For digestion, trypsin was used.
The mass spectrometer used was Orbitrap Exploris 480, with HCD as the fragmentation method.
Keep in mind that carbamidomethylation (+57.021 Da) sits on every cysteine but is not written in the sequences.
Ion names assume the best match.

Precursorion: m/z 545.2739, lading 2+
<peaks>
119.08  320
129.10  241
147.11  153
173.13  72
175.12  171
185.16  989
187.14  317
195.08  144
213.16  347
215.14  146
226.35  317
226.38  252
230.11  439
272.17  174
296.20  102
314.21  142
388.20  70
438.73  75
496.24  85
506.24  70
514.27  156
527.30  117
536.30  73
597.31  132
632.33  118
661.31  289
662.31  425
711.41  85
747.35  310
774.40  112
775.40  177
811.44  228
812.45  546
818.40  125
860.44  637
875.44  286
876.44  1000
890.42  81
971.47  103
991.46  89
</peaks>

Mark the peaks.
y7 at 860.44; b2 at 230.11; y6 at 747.35; y1-H2O at 129.10; y1 at 147.11; y5 at 632.33; y8-NH3 at 971.47

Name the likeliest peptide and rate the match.
1. TQLDEENLK: 99%
Likely interfering peptide: VITIM[Oxidation]QNPR/2 at m/z 544.30, with y1 at 175.12; b2 at 213.16; y2 at 272.17; b3 at 314.21; y4 at 514.27; y5 at 661.31; y6 at 774.40; y7 at 875.44